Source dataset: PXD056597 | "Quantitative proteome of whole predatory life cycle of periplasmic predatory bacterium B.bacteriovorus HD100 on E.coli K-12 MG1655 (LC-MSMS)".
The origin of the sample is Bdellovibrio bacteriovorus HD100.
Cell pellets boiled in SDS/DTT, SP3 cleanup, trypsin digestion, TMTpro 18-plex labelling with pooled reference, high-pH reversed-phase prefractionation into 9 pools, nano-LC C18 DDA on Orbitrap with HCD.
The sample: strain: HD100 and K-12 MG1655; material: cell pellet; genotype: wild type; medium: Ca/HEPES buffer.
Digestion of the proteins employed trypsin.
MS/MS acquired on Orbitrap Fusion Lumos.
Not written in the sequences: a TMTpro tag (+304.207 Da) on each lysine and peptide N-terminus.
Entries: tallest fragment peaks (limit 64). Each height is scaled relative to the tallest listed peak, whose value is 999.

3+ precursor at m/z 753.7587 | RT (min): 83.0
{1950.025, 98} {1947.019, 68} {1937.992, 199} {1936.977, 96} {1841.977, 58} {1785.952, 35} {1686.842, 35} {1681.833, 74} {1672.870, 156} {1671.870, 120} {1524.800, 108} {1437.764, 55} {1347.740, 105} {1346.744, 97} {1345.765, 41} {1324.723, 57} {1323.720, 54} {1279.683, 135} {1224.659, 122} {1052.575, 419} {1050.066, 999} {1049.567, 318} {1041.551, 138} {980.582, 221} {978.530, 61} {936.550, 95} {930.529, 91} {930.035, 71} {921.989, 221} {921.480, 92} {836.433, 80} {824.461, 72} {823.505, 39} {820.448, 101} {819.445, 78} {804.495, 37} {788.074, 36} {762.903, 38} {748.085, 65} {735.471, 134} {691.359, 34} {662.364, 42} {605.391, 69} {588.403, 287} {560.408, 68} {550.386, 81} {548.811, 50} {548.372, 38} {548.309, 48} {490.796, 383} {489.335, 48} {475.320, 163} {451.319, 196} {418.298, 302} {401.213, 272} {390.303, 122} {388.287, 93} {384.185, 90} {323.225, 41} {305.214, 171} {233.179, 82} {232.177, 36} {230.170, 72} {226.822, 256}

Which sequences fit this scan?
{"LGIFSNVEDFKPER": "secure"}

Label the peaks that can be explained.
305.214: tag ion, 384.185: y3-NH3, 390.303: a1, 401.213: y3, 418.298: b1, 475.320: b2, 490.796: y5 2+, 548.309: y6 2+, 548.811: y6 2+ 13C, 560.408: a3, 588.403: b3, 662.364: y8 2+, 735.471: b4, 748.085: p-NH3 3+, 762.903: y10 2+, 804.495: b5-H2O, 836.433: y11 2+, 921.480: y13 2+, 930.035: b11 2+, 930.529: b11 2+ 13C, 936.550: b6, 980.582: y5, 1224.659: y7, 1279.683: b9, 1323.720: y8, 1324.723: y8 13C, 1437.764: y9, 1524.800: y10, 1671.870: y11, 1672.870: y11 13C, 1841.977: y13